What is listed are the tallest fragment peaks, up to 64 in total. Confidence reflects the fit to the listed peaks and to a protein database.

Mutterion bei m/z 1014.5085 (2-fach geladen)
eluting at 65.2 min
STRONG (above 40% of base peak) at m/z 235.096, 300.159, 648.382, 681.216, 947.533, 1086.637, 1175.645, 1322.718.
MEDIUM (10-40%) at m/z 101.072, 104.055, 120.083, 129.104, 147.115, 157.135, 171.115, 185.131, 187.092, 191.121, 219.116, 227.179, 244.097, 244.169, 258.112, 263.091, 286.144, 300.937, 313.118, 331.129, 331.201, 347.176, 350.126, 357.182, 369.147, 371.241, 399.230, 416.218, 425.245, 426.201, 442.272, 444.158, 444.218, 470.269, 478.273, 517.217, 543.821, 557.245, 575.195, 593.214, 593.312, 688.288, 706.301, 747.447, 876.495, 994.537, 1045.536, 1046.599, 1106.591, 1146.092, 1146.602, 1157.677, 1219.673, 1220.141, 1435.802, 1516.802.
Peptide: MMSN(+0.98)GAIFEVAEVGIFSPK [95%]
Chemical formula: C91H142N20O28S2 | Calculated monoisotopic mass: 2026.9744 Da | Mass error: +13.8 ppm | Backbone bonds with an ion: 14 of 18 | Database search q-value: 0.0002 | Observed mass: 2027.002 Da
Fragment assignments:
  147.115 y1
  244.169 y2
  331.201 y3
  478.273 y4
  648.382 y6
  747.447 y7
  876.495 y8
  947.533 y9
  1046.599 y10
  1175.645 y11
  1322.718 y12
  1435.802 y13
  263.091 b2
  350.126 b3
  593.214 b6
  706.301 b7
  129.104 y1-H2O
  688.288 b7-H2O
  235.096 a2
  157.135 internal AI-CO
  171.115 internal VA
  185.131 internal AI
  244.097 internal N(+0.98)GA
  286.144 internal EVG
  300.159 internal EVA
  331.129 internal SN(+0.98)GA
  357.182 internal N(+0.98)GAI
  399.230 internal VAEV
  104.055 imm(M)
  120.083 imm(F)

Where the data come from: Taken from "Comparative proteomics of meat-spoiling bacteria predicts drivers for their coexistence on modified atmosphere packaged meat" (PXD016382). Experimental condition: material: bacterial cells; medium: meat simulation medium; time: exponential growth phase. Proteins were proteolysed with trypsin. Fragmentation was carried out by HCD, with Q Exactive HF-X as the instrument.